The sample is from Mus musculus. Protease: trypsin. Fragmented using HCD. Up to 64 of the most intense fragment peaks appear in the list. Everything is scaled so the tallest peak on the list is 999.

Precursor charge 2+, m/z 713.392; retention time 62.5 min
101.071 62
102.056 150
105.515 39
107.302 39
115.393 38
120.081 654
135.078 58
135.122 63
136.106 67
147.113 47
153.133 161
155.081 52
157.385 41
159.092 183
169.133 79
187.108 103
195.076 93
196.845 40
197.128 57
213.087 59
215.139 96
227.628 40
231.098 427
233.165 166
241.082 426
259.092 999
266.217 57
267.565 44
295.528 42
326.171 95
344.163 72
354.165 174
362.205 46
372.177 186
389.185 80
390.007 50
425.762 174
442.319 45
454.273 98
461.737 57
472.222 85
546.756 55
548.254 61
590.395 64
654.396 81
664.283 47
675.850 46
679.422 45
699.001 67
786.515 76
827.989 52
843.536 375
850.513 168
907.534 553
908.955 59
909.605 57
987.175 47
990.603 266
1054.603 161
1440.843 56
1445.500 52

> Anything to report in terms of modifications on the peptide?
Yes. Modification(s): oxidation on M8 and a heavy SILAC label on K12.

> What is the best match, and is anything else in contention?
{"EEIFGPVM(+15.99)QILK(+6.02)": "99%"}

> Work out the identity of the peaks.
153.133 y1; 266.217 y2; 654.396 y5; 850.513 y7; 425.762 y7^2+; 907.534 y8; 454.273 y8^2+; 1054.603 y9; 259.092 b2; 372.177 b3; 135.122 y1-H2O; 136.106 y1-NH3; 590.395 y5-CH4SO; 786.515 y7-CH4SO; 843.536 y8-CH4SO; 990.603 y9-CH4SO; 241.082 b2-H2O; 354.165 b3-H2O; 102.056 a1; 231.098 a2; 155.081 internal GP; 169.133 internal PV-CO; 197.128 internal PV; 344.163 internal PVM(+15.99); 389.185 internal M(+15.99)QI; 472.222 internal PVM(+15.99)Q; 101.071 immonium Q; 120.081 immonium F

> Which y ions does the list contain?
y1, y2, y5, y7, y8 and y9.

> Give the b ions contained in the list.
b2 and b3.